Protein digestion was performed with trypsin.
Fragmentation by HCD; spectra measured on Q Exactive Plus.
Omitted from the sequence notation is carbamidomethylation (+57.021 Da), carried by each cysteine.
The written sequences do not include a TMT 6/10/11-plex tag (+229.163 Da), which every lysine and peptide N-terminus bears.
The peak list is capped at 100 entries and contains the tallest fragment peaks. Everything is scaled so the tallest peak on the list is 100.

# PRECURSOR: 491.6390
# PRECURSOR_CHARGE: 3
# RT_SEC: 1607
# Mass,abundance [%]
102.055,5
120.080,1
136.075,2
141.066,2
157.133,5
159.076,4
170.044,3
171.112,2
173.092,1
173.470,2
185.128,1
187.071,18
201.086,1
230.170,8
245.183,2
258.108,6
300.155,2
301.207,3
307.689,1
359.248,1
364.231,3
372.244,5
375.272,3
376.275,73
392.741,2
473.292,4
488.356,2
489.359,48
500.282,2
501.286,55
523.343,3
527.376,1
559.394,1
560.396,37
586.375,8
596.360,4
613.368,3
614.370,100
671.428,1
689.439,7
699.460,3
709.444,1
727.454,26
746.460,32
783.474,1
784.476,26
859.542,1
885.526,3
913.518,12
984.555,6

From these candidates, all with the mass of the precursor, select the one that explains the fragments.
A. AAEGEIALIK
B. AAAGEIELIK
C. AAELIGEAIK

C, namely AAELIGEAIK.

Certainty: very strong
Annotation: imm E at 102.06, int(AI-CO) at 157.13, int(GE-CO) at 159.08, int(IG) at 171.11, int(AE-CO) at 173.09, int(AI) at 185.13, int(GE) at 187.07, int(AE) at 201.09, cleaved tag at 230.17, y2++ at 245.18, int(GEA) at 258.11, int(IGE) at 300.16, b1 at 301.21, y1-NH3 at 359.25, b2 at 372.24, y1 at 376.28, a3 at 473.29, y2 at 489.36, b3 at 501.29, y3 at 560.40, a4 at 586.38, b4-H2O at 596.36, b4 at 614.37, y4-H2O at 671.43, y4 at 689.44, a5 at 699.46, b5-H2O at 709.44, b5 at 727.45, y5 at 746.46, b6 at 784.48, y6 at 859.54, a7 at 885.53, b7 at 913.52, b8 at 984.56